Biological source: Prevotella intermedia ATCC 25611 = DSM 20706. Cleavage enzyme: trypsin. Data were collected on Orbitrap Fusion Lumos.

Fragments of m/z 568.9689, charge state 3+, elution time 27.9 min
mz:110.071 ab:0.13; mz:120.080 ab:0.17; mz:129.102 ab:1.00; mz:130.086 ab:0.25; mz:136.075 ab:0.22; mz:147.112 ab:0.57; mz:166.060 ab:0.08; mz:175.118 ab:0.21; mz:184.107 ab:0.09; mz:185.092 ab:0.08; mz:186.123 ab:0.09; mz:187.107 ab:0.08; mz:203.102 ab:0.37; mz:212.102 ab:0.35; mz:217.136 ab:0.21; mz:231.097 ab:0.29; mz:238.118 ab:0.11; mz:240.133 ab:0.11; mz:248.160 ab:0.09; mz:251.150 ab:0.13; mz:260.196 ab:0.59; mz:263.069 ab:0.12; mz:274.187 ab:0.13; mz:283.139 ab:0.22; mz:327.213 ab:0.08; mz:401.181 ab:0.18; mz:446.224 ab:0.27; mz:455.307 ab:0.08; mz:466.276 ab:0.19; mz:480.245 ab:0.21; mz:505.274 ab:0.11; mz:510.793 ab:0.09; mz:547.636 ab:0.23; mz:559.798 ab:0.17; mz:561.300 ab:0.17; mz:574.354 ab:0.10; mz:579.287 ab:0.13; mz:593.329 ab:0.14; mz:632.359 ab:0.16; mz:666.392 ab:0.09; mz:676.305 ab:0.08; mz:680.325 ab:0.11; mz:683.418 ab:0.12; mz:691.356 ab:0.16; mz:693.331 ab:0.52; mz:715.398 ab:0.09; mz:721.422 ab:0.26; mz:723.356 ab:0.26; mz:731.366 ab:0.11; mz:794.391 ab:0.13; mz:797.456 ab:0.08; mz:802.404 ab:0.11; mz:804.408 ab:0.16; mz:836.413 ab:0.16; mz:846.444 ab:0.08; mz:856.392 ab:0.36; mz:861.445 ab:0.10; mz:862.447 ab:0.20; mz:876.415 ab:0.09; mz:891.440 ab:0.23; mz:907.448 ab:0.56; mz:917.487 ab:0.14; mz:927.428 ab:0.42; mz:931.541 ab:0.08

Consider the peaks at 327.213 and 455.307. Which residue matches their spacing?
Here the gap is 128.094, a match for lysine (K) with its residue mass of 128.095.

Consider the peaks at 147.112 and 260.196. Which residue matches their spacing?
Gap: 113.084 | Match: leucine or isoleucine (L/I) | Residue mass: 113.084

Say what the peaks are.
y1 +K 147.112; y2 +L 260.196; y6 632.359; b3 +RGI 327.213; b4 +K 455.307; b6 +LD 683.418; b7 +N 797.456; b13^2 723.356; y1-H2O 129.102; y1-NH3 130.086; y7-CH4SO 715.398; b6-NH3 666.392; parent-CH4SO^3 547.636

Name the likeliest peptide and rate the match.
#1 RGIKLDNEM[Oxidation]SVADLK [confident, 99%]

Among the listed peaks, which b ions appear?
b3, b4, b6, b7 and b13.